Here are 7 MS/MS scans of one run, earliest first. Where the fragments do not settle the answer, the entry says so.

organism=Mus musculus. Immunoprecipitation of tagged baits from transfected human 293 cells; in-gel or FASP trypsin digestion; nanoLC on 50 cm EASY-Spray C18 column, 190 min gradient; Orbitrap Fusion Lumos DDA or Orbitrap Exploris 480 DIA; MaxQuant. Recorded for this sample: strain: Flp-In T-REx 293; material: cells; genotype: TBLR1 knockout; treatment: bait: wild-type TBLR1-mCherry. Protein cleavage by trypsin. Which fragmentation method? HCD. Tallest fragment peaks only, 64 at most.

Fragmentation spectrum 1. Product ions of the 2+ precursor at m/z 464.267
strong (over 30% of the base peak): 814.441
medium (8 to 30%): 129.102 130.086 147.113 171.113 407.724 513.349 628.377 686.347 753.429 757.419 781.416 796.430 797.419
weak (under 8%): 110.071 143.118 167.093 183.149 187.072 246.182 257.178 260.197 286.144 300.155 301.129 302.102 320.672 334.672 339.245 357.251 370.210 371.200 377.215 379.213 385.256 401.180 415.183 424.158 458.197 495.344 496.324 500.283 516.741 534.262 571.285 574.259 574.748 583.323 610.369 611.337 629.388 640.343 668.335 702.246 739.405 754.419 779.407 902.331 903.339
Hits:
* LGQ(+0.98)DRPIK, probability 99%
Modifications: deamidation on Q3
Calculated monoisotopic mass: 926.5185 Da
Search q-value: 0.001
Species: Mus musculus
Peak assignments: y1 at 147.113, y2 at 260.197, y3 at 357.251, y4 at 513.349, y4²⁺ at 257.178, y5 at 628.377, y6 at 757.419, y6²⁺ at 379.213, y7 at 814.441, y7²⁺ at 407.724, b2 at 171.113, b3 at 300.155, b4 at 415.183, b5 at 571.285, b5²⁺ at 286.144, b6 at 668.335, b6²⁺ at 334.672, b7 at 781.416, y1-H2O at 129.102, y1-NH3 at 130.086, y4-NH3 at 496.324, y5-H2O at 610.369, y6-H2O at 739.405, y6-H2O²⁺ at 370.210, y7-H2O at 796.430, y7-NH3 at 797.419, a2 at 143.118, a6 at 640.343, a7 at 753.429, GQ(+0.98) internal at 187.072, Q(+0.98)DR internal at 401.180, GQ(+0.98)DR internal at 458.197

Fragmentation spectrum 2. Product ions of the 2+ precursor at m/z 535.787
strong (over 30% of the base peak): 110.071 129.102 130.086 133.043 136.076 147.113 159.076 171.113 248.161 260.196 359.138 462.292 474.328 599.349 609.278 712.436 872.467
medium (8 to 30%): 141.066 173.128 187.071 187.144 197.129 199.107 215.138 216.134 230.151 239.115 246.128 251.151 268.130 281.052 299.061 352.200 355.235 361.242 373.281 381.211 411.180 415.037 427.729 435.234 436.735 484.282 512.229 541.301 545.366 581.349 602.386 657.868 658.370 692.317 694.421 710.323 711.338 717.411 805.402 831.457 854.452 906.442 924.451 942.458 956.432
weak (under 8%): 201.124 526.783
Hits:
* (+27.99)-GIC(+57.02)IHTLTK, probability 85%
Modifications: formylation on the N-terminus and carbamidomethylation on C3
Calculated monoisotopic mass: 1069.5590 Da
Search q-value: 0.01
Species: Mus musculus
Peak assignments: y1 at 147.113, y2 at 248.161, y3 at 361.242, y4 at 462.292, y5 at 599.349, y6 at 712.436, y7 at 872.467, y7²⁺ at 436.735, b2 at 199.107, b3 at 359.138, b5 at 609.278, b6 at 710.323, b8 at 924.451, y1-H2O at 129.102, y1-NH3 at 130.086, y2-H2O at 230.151, y6-H2O at 694.421, y7-H2O at 854.452, y7-H2O²⁺ at 427.729, b6-H2O at 692.317, b7-H2O at 805.402, b8-H2O at 906.442, a2 at 171.113, prec-H2O²⁺ at 526.783, TL-CO internal at 187.144, TL-H2O internal at 197.129, TL internal at 215.138, HT internal at 239.115, IH internal at 251.151, IHT internal at 352.200, C(+57.02)IH internal at 411.180, C(+57.02)IHT internal at 512.229, imm H at 110.071, imm C(cam) at 133.043

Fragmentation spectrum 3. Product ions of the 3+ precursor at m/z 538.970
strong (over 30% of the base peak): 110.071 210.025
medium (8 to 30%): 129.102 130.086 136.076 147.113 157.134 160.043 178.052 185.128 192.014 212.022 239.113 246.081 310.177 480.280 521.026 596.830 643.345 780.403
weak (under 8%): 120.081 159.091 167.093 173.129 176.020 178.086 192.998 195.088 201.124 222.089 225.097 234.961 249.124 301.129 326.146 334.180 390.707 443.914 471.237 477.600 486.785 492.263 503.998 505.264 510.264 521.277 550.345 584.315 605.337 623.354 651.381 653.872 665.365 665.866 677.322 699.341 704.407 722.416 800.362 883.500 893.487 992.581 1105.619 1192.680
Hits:
* ALTHSLVLHYGLYK, probability 99%
Modifications: none
Calculated monoisotopic mass: 1613.8930 Da
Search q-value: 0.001
Species: Mus musculus
Peak assignments: y1 at 147.113, y2 at 310.177, y4 at 480.280, y5 at 643.345, y6 at 780.403, y6²⁺ at 390.707, y7 at 893.487, y9 at 1105.619, y10 at 1192.680, y11²⁺ at 665.365, y11³⁺ at 443.914, y12³⁺ at 477.600, b2 at 185.128, b5 at 510.264, b6 at 623.354, b7 at 722.416, b9²⁺ at 486.785, b11²⁺ at 596.830, y1-H2O at 129.102, y1-NH3 at 130.086, b5-H2O at 492.263, b6-H2O at 605.337, b7-H2O at 704.407, a2 at 157.134, SL-CO internal at 173.129, SL internal at 201.124, HS internal at 225.097, TH internal at 239.113, HY internal at 301.129, THS internal at 326.146, LHYG internal at 471.237, imm H at 110.071, imm Y at 136.076, y11²⁺ isotope at 665.866

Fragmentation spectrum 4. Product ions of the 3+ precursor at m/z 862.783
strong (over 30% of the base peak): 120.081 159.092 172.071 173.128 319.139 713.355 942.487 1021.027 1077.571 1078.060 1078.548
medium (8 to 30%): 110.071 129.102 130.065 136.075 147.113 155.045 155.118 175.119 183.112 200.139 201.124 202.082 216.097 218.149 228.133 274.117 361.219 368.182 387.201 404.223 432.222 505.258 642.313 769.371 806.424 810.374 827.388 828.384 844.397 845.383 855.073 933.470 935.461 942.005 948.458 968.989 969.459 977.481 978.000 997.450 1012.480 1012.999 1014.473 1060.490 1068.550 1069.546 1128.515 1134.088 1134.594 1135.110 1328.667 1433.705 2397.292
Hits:
* GNFILSAGVDK(+42.01)TTIIWDAHTGEAK, probability 80%
Peak assignments: y1 at 147.113, y2 at 218.149, y5 at 505.258, y6 at 642.313, y7 at 713.355, y8 at 828.384, y9 at 1014.473, y17²⁺ at 942.487, y18²⁺ at 978.000, y20²⁺ at 1078.060, y21²⁺ at 1134.594, b2 at 172.071, b3 at 319.139, b4 at 432.222, y1-H2O at 129.102, y2-H2O at 200.139, y2-NH3 at 201.124, y8-H2O at 810.374, y9-NH3 at 997.450, y17-H2O²⁺ at 933.470, y18-H2O²⁺ at 968.989, y19-NH3²⁺ at 1012.999, y20-NH3²⁺ at 1069.546, b2-NH3 at 155.045, b13-H2O at 1328.667, SAG internal at 216.097, AGV internal at 228.133, imm H at 110.071, imm F at 120.081, imm W at 159.092

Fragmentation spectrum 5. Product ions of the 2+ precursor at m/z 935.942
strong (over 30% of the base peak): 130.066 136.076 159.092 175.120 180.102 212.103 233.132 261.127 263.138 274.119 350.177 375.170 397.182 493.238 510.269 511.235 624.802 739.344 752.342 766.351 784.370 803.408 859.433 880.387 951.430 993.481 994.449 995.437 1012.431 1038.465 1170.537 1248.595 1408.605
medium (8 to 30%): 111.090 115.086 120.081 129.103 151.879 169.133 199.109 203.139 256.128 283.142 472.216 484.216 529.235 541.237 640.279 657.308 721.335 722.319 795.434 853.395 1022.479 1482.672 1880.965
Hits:
* WSPTGPGTNNPNANLM(+15.99)LA, probability 90%
Modifications: oxidation on M16
Calculated monoisotopic mass: 1869.8679 Da
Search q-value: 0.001
Species: Mus musculus
Peak assignments: y2 at 203.139, y3 at 350.177, y8 at 859.433, b2 at 274.119, b4 at 472.216, b5 at 529.235, b8 at 784.370, b10 at 1012.431, b14 at 1408.605, y8-CH4SO at 795.434, y11-H2O at 1170.537, y15-H2O at 1482.672, b5-H2O at 511.235, b8-H2O at 766.351, b9-H2O at 880.387, b10-H2O at 994.449, b10-NH3 at 995.437, GPG internal at 212.103, PTG internal at 256.128, PNA internal at 283.142, NLM(+15.99) internal at 375.170, NPNA internal at 397.182, PGTNN internal at 484.216, PNANL internal at 510.269, imm W at 159.092

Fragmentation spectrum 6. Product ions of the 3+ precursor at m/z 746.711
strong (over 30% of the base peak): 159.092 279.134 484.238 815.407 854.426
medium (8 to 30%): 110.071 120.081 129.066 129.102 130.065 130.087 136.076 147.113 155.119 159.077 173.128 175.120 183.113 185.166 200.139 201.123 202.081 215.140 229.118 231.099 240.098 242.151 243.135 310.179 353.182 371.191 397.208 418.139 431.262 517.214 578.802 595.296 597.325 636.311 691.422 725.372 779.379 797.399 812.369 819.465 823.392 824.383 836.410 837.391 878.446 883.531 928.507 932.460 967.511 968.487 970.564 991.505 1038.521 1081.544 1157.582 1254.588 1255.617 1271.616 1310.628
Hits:
* (+26.02)-SKELTTEIDNNIEQISSYK, probability 80%
Peak assignments: y1 at 147.113, y2 at 310.179, y3 at 397.208, y4 at 484.238, y5 at 597.325, y6 at 725.372, y7 at 854.426, y8 at 967.511, y9 at 1081.544, y11 at 1310.628, b2 at 242.151, b3 at 371.191, b7 at 815.407, b8 at 928.507, b10 at 1157.582, b11 at 1271.616, b11²⁺ at 636.311, y1-H2O at 129.102, y1-NH3 at 130.087, y7-H2O at 836.410, y7-NH3 at 837.391, b3-H2O at 353.182, b7-H2O at 797.399, b11-NH3 at 1254.588, IS-CO internal at 173.128, IS-H2O internal at 183.113, IS internal at 201.123, LT internal at 215.140, ID internal at 229.118, TE internal at 231.099, EL internal at 243.135, imm Y at 136.076

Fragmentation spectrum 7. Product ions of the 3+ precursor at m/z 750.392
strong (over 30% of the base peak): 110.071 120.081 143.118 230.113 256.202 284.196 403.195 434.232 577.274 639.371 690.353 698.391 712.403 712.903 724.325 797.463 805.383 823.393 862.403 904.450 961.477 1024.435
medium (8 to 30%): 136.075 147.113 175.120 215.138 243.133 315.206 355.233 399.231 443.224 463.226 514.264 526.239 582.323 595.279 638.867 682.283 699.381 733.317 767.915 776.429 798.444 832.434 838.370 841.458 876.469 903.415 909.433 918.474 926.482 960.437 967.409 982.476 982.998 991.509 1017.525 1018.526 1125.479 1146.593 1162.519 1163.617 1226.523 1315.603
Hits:
* (+57.02)-ILATGANVILTTGGIDDM(+15.99)C(+57.02)LK, probability 75%
Peak assignments: y1 at 147.113, y5 at 682.283, y8 at 967.409, y9 at 1024.435, y10 at 1125.479, y11 at 1226.523, b2 at 284.196, b3 at 355.233, b7 at 698.391, b8 at 797.463, y3-NH3 at 403.195, y6-CH4SO at 733.317, y8-CH4SO at 903.415, y9-CH4SO at 960.437, a1 at 143.118, a2 at 256.202, ATG internal at 230.113